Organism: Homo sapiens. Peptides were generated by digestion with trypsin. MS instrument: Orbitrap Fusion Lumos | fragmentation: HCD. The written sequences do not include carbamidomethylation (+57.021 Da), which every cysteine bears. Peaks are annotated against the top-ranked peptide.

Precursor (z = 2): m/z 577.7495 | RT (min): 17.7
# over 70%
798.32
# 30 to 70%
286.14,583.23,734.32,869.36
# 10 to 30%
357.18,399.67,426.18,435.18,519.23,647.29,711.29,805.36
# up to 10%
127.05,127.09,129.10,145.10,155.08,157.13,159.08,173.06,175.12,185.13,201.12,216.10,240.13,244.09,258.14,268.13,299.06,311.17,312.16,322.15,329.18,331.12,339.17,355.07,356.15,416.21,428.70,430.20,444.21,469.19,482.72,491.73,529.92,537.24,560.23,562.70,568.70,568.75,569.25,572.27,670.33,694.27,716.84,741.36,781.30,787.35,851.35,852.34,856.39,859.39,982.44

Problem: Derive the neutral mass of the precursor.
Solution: 1153.484 Da = 2 × (m/z − 1.00728).

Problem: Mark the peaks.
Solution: 157.13 [IA-28 internal], 159.08 [AS internal], 173.06 [b2], 175.12 [y1], 185.13 [IA internal], 216.10 [SQ internal], 258.14 [a3], 268.13 [b3-18], 286.14 [b3], 322.15 [y2], 329.18 [a4], 339.17 [b4-18], 356.15 [y5^2], 357.18 [b4], 399.67 [y6^2], 416.21 [a5], 426.18 [y7-18^2], 435.18 [y7^2], 444.21 [b5], 469.19 [y3], 482.72 [y8-18^2], 491.73 [y8^2], 519.23 [y4-64], 568.75 [parent-18^2], 572.27 [b6], 583.23 [y4], 647.29 [y5-64], 694.27 [y5-17], 711.29 [y5], 734.32 [y6-64], 781.30 [y6-17], 798.32 [y6], 805.36 [y7-64], 851.35 [y7-18], 852.34 [y7-17], 869.36 [y7], 982.44 [y8]

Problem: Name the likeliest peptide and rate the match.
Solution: GDIASQNM[Oxidation]M[Oxidation]R
Reliability: 99%
Other candidates: none in contention